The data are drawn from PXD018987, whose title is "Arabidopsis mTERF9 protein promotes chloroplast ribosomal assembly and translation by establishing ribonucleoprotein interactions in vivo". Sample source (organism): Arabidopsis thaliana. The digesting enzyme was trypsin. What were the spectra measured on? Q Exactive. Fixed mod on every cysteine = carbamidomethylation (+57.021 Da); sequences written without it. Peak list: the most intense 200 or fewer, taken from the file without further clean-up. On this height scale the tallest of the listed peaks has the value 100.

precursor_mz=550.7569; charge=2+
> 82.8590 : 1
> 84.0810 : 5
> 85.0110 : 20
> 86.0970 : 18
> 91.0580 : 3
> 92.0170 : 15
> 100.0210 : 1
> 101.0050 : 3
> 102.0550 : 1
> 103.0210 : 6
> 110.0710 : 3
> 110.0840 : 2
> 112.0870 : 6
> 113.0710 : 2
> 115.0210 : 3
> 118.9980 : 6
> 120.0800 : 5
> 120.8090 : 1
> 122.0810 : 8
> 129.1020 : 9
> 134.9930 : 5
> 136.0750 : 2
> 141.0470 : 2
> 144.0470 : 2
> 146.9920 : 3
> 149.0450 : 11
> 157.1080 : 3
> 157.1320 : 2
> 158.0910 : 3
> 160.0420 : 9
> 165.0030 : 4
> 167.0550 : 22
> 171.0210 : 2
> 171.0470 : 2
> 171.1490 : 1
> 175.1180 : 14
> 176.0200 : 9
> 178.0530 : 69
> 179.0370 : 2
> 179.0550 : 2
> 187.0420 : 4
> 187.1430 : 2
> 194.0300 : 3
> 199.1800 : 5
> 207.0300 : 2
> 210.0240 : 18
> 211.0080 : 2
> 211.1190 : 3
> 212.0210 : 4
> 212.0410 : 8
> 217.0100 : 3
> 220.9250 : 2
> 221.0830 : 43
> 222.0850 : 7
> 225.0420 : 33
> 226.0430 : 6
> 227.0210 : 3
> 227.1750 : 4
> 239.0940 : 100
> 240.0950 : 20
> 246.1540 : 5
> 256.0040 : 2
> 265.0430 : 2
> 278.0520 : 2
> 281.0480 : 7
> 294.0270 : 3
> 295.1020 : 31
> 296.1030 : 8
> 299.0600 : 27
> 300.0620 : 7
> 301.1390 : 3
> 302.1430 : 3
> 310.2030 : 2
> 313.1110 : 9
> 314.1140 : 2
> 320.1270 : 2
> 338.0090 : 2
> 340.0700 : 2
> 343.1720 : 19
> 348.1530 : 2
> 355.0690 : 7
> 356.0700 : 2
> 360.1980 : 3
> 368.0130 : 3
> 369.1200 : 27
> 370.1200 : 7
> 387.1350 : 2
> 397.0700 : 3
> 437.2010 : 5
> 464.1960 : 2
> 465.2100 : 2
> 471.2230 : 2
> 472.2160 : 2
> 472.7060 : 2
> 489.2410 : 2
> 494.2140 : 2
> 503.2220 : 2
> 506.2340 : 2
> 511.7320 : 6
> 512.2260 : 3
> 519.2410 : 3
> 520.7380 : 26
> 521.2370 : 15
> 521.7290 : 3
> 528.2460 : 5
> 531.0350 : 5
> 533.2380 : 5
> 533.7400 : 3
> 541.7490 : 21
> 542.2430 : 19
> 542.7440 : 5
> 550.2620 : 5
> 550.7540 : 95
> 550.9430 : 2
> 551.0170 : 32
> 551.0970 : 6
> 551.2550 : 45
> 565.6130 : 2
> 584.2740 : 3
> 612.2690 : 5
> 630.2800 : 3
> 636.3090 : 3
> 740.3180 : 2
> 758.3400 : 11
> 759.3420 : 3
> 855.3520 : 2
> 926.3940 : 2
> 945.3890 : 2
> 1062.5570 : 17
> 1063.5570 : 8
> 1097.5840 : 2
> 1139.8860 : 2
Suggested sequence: LLAEFENAR plus a calcium ion in place of two protons (+37.947 Da), site not determined
P(correct): 75%
Matched peaks:
y1: 175.1180
y2: 246.1540
y3: 360.1980
y4: 489.2410
y5: 636.3090
y8++: 494.2140
b2: 227.1750
b5: 612.2690
b7: 855.3520
b8: 926.3940
y1-H2O: 157.1080
y1-NH3: 158.0910
y3-NH3: 343.1720
y4-NH3: 472.2160
a2: 199.1800
a5: 584.2740
p-H2O++: 541.7490
p-NH3++: 542.2430
p++: 550.7540
immonium L/I: 86.0970
immonium E: 102.0550
immonium R-NH3: 112.0870
immonium F: 120.0800
p-NH3++ 13C: 542.7440